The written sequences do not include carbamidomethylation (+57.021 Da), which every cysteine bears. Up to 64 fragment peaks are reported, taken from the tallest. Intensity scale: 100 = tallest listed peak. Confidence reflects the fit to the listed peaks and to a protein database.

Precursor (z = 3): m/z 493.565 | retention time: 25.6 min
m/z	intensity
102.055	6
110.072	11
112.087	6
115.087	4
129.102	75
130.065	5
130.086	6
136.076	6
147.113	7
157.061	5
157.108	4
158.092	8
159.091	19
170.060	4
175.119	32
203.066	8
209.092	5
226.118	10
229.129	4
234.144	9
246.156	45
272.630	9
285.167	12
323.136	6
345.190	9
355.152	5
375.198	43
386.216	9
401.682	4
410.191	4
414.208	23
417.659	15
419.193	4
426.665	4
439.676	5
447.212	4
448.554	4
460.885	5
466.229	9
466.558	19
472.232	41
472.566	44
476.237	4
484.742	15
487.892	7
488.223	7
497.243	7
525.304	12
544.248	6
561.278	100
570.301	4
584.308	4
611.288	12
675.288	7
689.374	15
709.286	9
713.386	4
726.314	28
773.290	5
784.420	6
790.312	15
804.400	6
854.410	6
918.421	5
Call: RQEM(ox)NDKWEAR (prob. 0.99)
Mods: oxidation on M4
Chemical formula: C60H95N21O21S
Calculated monoisotopic mass: 1477.6732 Da
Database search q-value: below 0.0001
From protein: Spectrin beta chain, erythrocytic (Sptb, P15508)
Residues: 1982-1992
Peaks accounted for: y4 (561.278) | y2 (246.156) | precursor-CH4SO³⁺ isotope (472.566) | y3 (375.198) | precursor-CH4SO³⁺ (472.232) | y1 (175.119) | b6-CH4SO (726.314) | b3 (414.208) | immonium W (159.091) | b6 (790.312) | y5 (689.374) | b5-CH4SO (611.288) | b2 (285.167) | y4-NH3²⁺ (272.630) | y5²⁺ (345.190) | a3 (386.216) | y1-NH3 (158.092) | b5 (675.288) | b4-CH4SO (497.243) | precursor-NH3³⁺ isotope (488.223) | precursor-NH3³⁺ (487.892) | immonium E (102.055) | immonium R-NH3 (112.087) | b7-CH4SO (854.410) | y6 (804.400) | y4-NH3 (544.248) | b6-NH3 (773.290) | y2-NH3 (229.129) | y1-H2O (157.108)

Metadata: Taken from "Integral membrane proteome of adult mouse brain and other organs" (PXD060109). Derived from Mus musculus. Sample conditions: genotype: wild type; material: lung; extract: integral membrane fraction (carbonate-extracted); time: adult. Proteolysis: trypsin.